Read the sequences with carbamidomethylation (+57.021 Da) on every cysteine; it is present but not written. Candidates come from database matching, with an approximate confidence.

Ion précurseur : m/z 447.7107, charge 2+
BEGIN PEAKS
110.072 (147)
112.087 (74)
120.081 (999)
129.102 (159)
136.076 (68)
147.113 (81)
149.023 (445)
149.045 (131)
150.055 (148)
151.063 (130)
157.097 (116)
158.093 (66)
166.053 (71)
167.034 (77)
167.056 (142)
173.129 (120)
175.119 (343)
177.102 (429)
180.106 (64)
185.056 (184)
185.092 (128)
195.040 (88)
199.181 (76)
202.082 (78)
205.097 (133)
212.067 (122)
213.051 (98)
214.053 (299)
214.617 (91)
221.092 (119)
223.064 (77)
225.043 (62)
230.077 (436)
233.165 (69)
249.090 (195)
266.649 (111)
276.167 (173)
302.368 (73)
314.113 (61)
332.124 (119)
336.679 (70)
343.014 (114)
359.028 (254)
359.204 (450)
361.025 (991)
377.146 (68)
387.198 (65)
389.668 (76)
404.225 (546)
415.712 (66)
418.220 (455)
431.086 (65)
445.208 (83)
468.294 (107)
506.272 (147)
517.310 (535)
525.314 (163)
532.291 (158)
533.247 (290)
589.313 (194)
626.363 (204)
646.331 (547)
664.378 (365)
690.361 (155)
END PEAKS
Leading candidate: TM(+15.99)IDWGR
Conf.: 0.99
Modifications: oxidation on M2
Formula: C38H59N11O12S
Monoisotopic mass: 893.4065 Da
Precursor mass error: +0.3 ppm
Matched intensity: 17%
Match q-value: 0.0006
Ion assignments: 646.331 (y5), 418.220 (y3), 175.119 (y1), 533.247 (y4), 249.090 (b2), 185.092 (b2-CH4SO), 112.087 (imm. R-NH3), 158.093 (y1-NH3), 415.712 (precursor-CH4SO++)

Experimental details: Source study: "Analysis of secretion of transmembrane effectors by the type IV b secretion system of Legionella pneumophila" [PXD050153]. Sample source (organism): Legionella pneumophila. The digestion used trypsin. Measured on Q Exactive (HCD).